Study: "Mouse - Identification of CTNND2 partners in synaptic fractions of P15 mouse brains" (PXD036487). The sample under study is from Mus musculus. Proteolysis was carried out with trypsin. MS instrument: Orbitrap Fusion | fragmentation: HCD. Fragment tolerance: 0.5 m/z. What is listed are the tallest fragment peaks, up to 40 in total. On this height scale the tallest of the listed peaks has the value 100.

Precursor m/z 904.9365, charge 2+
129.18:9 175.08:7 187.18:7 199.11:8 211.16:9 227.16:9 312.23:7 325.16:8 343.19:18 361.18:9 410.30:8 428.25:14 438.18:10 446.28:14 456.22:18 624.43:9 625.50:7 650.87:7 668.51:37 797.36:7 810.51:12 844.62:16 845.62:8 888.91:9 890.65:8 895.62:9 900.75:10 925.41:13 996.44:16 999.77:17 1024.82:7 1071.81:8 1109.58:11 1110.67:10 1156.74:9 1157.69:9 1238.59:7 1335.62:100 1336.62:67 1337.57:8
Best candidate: EGSSIPELADSVAYQSR 99%
Chemical formula: C76H121N21O30 | Monoisotopic mass: 1807.8588 Da | Matched intensity: 62% | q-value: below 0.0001 | Organism: Mus musculus
Ion assignments: 175.08 [y1], 187.18 [b2], 343.19 [b4-H2O], 361.18 [b4], 446.28 [a5], 456.22 [b5-H2O], 624.43 [y5], 668.51 [y12(2+)], 810.51 [y7], 925.41 [y8], 996.44 [y9], 1109.58 [y10], 1110.67 [y10 isotope], 1157.69 [a12], 1335.62 [y12], 1336.62 [y12 isotope]